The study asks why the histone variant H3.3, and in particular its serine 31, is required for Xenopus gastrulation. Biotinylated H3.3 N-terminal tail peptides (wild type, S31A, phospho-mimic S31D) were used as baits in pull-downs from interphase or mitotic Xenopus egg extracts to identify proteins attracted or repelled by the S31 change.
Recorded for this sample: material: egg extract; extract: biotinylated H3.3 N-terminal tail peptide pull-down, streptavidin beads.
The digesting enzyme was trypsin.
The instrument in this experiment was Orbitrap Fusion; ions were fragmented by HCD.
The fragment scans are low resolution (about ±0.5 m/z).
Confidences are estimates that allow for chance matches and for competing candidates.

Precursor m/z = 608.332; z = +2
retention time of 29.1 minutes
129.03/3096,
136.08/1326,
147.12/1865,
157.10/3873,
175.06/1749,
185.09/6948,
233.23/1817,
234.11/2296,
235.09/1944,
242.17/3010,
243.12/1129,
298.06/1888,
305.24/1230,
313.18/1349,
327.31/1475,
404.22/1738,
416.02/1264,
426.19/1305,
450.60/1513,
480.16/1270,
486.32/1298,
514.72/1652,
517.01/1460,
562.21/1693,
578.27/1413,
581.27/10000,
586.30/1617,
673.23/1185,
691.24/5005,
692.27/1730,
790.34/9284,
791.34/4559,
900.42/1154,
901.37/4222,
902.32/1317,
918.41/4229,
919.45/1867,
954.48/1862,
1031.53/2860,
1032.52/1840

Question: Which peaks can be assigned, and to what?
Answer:
790.34: y7
185.09: b2
691.24: y6
791.34: y7 13C
918.41: y8
901.37: y8-NH3
157.10: a2
129.03: y1-H2O
1031.53: y9
234.11: y2
298.06: b3
919.45: y8 13C
147.12: y1
954.48: a9
1032.52: y9 13C
692.27: y6 13C
562.21: y5
902.32: y8-NH3 13C
426.19: b4
305.24: y3
673.23: y6-H2O
900.42: y8-H2O

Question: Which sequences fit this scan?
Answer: LALQVEEQASK, confident

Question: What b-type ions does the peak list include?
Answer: b2, b3 and b4.

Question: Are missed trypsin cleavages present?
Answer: Missed sites: 0.

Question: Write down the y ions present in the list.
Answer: y1, y2, y3, y5, y6, y7, y8 and y9.

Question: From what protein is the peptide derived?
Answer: Kinesin-like protein KIF2C (kif2c, Q91636), residues 710 to 720 (shared; other genes: 1).